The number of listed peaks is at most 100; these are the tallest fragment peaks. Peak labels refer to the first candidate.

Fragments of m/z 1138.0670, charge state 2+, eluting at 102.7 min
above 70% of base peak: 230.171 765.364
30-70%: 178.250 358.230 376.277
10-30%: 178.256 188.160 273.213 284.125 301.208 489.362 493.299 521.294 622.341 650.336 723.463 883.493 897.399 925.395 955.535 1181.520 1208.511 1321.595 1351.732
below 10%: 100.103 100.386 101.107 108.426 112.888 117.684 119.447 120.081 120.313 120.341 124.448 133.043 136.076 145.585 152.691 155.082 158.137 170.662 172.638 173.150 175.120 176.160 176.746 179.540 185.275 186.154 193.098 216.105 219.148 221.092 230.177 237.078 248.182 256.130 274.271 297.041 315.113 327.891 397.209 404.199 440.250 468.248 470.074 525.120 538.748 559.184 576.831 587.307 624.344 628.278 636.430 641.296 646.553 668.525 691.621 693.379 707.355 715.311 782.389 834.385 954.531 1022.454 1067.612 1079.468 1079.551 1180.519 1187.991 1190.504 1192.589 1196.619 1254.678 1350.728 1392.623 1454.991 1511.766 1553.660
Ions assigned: 376.277: y1 +K(+229.16); 489.362: y2 +L; 636.430: y3 +F; 723.463: y4 +S; 883.493: y5 +C(+57.02); 954.531: y6 +A; 1067.612: y7 +L; 1350.728: y10 +PGE; 301.208: b1 +(+229.16)-A; 358.230: b2 +G; 521.294: b3 +Y; 650.336: b4 +E; 765.364: b5 +D; 925.395: b6 +C(+57.02); 1022.454: b7 +P; 1079.468: b8 +G; 1208.511: b9 +E; 1321.595: b10 +L; 1392.623: b11 +A; 1190.504: b9-H2O; 273.213: a1; 493.299: a3; 622.341: a4; 897.399: a6; 1180.519: a9; 155.082: int(PG); 193.098: int(GY-CO); 221.092: int(GY); 284.125: int(PGE); 315.113: int(C(+57.02)PG); 397.209: int(PGEL); 468.248: int(PGELA); 628.278: int(PGELAC(+57.02)); 120.081: imm(F); 133.043: imm(C(cam)); 136.076: imm(Y); 230.171: intact tag
Putative IDs:
1. (+229.16)-AGYEDC(+57.02)PGELAC(+57.02)SFLK(+229.16) [99%]
Modified residues: a TMT 6/10/11-plex tag on the N-terminus, carbamidomethylation on C6, carbamidomethylation on C12 and a TMT 6/10/11-plex tag on K16
Molecular formula: C94[13C]8H157N21[15N]2O31S2
Theoretical neutral mass: 2274.1066 Da
Explained intensity: 70%
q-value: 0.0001
Precursor neutral mass: 2274.119 Da

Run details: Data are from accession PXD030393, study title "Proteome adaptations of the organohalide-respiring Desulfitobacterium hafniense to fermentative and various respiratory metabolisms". The sample was sourced from Desulfitobacterium hafniense DCB-2. Recorded for this sample: strain: DCB-2; material: cells; extract: OFF-Gel peptide fraction; fraction: 01. Peptides were produced with trypsin as the protease. These are HCD spectra acquired on Orbitrap Fusion Lumos.